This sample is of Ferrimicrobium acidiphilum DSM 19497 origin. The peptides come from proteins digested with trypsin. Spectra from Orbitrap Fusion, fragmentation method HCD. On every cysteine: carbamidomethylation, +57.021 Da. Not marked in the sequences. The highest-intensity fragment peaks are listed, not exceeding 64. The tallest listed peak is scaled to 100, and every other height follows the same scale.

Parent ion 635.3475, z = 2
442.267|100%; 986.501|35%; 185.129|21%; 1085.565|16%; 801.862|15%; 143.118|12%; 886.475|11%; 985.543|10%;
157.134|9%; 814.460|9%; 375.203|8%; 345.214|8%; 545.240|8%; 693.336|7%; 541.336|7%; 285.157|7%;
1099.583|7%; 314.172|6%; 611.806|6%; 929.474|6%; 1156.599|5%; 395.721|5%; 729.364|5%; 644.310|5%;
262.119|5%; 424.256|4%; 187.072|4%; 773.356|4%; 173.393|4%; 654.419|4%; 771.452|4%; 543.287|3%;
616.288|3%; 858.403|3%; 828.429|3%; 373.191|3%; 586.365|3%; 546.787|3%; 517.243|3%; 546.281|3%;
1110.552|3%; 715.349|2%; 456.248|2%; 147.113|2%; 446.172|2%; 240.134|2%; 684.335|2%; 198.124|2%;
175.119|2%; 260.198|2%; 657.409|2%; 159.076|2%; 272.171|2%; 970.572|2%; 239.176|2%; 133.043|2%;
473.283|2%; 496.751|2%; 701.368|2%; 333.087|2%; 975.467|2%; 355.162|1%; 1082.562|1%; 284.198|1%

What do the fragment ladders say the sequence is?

Precursor m/z 635.3475 at 2+ works out to 1268.680 Da neutral mass.

y ions in order from the C-terminus, measured from water plus a proton (19.018):
y1 147.113: +128.095 = K
y3 345.214: +198.101 = a gap that fits P + T (order open)
y4 442.267: +97.053 = P
y5 541.336: +99.069 = V
y6 654.419: +113.083 = L/I
y8 929.474: +275.055 = a gap that fits C(+57.02) + D (order open)
y9 986.501: +57.027 = G
y10 1085.565: +99.064 = V
y11 1156.599: +71.034 = A
From the final y ion to the full peptide (MH+): 113.09 = L/I

b series, read from the N-terminus, beginning at a proton (1.007):
b2 185.129: +184.122 = a gap that fits A + L/I (order open)
b3 284.198: +99.069 = V
b5 456.248: +172.050 = a gap that fits D + G (order open)
b7 729.364: +273.116 = a gap that fits C(+57.02) + L/I, or S + W (order open)
b8 828.429: +99.065 = V

b 456.248 plus y 929.474 differs from the neutral mass plus two protons by 115.03 = D
b 456.248 plus y 654.419 differs from the neutral mass plus two protons by 160.03 = C(+57.02)

The steps fix LAVGDCLVP{198.101}K, where a mass stands for residues that they leave open. Each L may be isoleucine.

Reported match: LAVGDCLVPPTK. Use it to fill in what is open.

Gap 198.101 -> PT (198.100)
The whole peptide comes to 1268.680 Da, against 1268.680 measured.

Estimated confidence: 99%
What each peak is:
133.04 imm(C(cam))
147.11 y1
157.13 a2
185.13 b2
284.20 b3
333.09 GDC internal
345.21 y3
373.19 CLV internal
424.26 y4-H2O
442.27 y4
446.17 GDCL internal
456.25 b5
541.34 y5
543.29 y10++
654.42 y6
701.37 a7
729.36 b7
828.43 b8
929.47 y8
986.50 y9
1085.57 y10
1156.60 y11